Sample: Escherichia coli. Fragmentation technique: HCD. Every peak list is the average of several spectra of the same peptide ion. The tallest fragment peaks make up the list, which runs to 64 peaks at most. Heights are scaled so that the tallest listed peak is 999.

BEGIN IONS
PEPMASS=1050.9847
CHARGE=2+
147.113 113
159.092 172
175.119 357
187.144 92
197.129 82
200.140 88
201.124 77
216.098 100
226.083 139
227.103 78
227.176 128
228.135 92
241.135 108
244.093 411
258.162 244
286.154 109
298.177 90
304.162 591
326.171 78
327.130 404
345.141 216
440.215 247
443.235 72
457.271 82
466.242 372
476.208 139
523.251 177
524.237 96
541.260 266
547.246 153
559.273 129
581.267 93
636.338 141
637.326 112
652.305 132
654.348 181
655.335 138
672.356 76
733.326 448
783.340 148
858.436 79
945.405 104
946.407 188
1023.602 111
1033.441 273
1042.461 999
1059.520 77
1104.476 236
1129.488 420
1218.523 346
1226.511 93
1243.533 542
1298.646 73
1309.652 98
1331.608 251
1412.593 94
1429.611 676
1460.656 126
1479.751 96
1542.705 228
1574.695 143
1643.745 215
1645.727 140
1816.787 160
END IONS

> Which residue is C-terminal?
Arginine, written R.

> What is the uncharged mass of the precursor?
2099.955 Da [(m/z − 1.00728) × 2].

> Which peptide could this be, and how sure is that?
- NETLTLWNSPPDWAGDER | near certain, 99%

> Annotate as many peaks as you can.
159.092 immonium W
175.119 y1
216.098 a2
226.083 b2-H2O
244.093 b2
286.154 y2-H2O
304.162 y2
327.130 b3-H2O
345.141 b3
440.215 b4-H2O
476.208 y4
541.260 b5-H2O
547.246 y5
559.273 b5
654.348 b6-H2O
655.335 b6-NH3
672.356 b6
733.326 y6
858.436 b7
945.405 y8
1042.461 y9
1059.520 b9
1129.488 y10
1226.511 y11-NH3
1243.533 y11
1412.593 y12-NH3
1429.611 y12
1542.705 y13
1643.745 y14

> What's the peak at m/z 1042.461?
The signal at m/z 1042.461 corresponds to y9, namely the last 9 residues (PPDWAGDER), charge 1+.

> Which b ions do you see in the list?
b2, b3, b5, b6, b7 and b9.